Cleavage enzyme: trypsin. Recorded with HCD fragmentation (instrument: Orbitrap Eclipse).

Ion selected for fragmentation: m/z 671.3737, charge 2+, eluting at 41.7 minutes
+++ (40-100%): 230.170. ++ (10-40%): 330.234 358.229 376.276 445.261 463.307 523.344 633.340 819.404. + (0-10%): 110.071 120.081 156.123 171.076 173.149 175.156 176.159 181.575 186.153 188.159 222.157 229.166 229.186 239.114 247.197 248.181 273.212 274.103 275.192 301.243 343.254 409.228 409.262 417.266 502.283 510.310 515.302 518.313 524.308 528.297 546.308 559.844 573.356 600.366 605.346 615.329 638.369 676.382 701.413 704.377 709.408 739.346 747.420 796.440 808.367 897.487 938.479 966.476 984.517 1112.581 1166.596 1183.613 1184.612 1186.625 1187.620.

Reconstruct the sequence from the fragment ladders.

For precursor m/z 671.3737 and charge 2+: neutral mass 1340.733 Da.

y ladder, read from the C-terminal end, beginning with water plus a proton (19.018):
y1 376.276: +357.258 = K(+229.16)
y2 523.344: +147.068 = F
y3 638.369: +115.025 = D
y4 709.408: +71.039 = A
y5 796.440: +87.032 = S
y6 897.487: +101.047 = T
y7 984.517: +87.030 = S
From the last y ion to the whole peptide (MH+): 357.22 = Q with the terminal +229.16

b ions read from the N-terminal end; the starting point is a proton (1.007):
b1 358.229: +357.222 = Q with the terminal +229.16
b2 445.261: +87.032 = S
b3 546.308: +101.047 = T
b4 633.340: +87.032 = S
b5 704.377: +71.037 = A
b6 819.404: +115.027 = D
b7 966.476: +147.072 = F
How far from the last b ion to MH+ minus water? 357.25 = K(+229.16)

The match is (tmt)-QSTSADFK(tmt) (calculated mass 1340.734 Da).

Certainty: 0.99
Identified fragments: 120.081: Imm-F | 230.170: cleaved tag | 274.103: SAD internal | 330.234: a1+ | 358.229: b1+ | 376.276: y1+ | 417.266: a2+ | 445.261: b2+ | 518.313: a3+ | 523.344: y2+ | 528.297: b3-H2O+ | 546.308: b3+ | 605.346: a4+ | 615.329: b4-H2O+ | 633.340: b4+ | 638.369: y3+ | 676.382: a5+ | 704.377: b5+ | 709.408: y4+ | 796.440: y5+ | 819.404: b6+ | 897.487: y6+ | 938.479: a7+ | 966.476: b7+ | 984.517: y7+